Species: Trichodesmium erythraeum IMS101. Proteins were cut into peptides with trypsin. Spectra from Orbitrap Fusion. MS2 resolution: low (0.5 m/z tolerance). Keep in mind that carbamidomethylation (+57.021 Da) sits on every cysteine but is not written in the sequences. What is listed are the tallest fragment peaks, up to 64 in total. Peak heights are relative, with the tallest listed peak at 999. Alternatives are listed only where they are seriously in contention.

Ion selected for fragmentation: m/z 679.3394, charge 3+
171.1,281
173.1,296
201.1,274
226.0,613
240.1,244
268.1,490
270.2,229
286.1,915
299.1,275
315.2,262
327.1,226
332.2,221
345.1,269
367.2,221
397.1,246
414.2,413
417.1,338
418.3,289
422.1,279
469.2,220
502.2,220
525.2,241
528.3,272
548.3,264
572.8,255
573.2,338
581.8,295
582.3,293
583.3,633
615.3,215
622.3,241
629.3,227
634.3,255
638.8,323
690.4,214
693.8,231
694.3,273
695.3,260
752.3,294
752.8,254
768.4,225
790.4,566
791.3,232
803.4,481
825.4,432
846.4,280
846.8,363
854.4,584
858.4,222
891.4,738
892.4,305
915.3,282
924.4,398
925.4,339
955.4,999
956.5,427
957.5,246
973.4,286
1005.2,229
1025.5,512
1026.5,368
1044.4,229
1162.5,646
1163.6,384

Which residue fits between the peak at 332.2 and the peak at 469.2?
The separation is 137.0, consistent with histidine (H) at residue mass 137.1.

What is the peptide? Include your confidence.
[Acetyl]-SNTSTVEIHTVEINHQGK 99%

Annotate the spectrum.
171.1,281 none
173.1,296 none
201.1,274 none
226.0,613 b2-H2O
240.1,244 none
268.1,490 none
270.2,229 none
286.1,915 none
299.1,275 none
315.2,262 y3-NH3
327.1,226 b3-H2O
332.2,221 y3
345.1,269 b3
367.2,221 none
397.1,246 none
414.2,413 none
417.1,338 none
418.3,289 none
422.1,279 none
469.2,220 y4
502.2,220 y13^3
525.2,241 none
528.3,272 none
548.3,264 none
572.8,255 y10-H2O^2
573.2,338 none
581.8,295 y10^2
582.3,293 none
583.3,633 y5
615.3,215 b6-NH3
622.3,241 none
629.3,227 none
634.3,255 none
638.8,323 y11^2
690.4,214 none
693.8,231 y12-H2O^2
694.3,273 none
695.3,260 none
752.3,294 y13^2
752.8,254 none
768.4,225 none
790.4,566 none
791.3,232 none
803.4,481 y14^2
825.4,432 y7
846.4,280 none
846.8,363 y15^2
854.4,584 none
858.4,222 none
891.4,738 none
892.4,305 none
915.3,282 none
924.4,398 y8
925.4,339 none
955.4,999 none
956.5,427 none
957.5,246 none
973.4,286 none
1005.2,229 none
1025.5,512 y9
1026.5,368 y9 isotope
1044.4,229 none
1162.5,646 y10
1163.6,384 y10 isotope

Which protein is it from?
Ferredoxin (2Fe-2S) (Tery_4539, Q10W55), residues 2 to 19.

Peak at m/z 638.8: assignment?
m/z 638.8 is y11^2: the last 11 residues (IHTVEINHQGK), charge 2+.

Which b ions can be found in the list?
b3.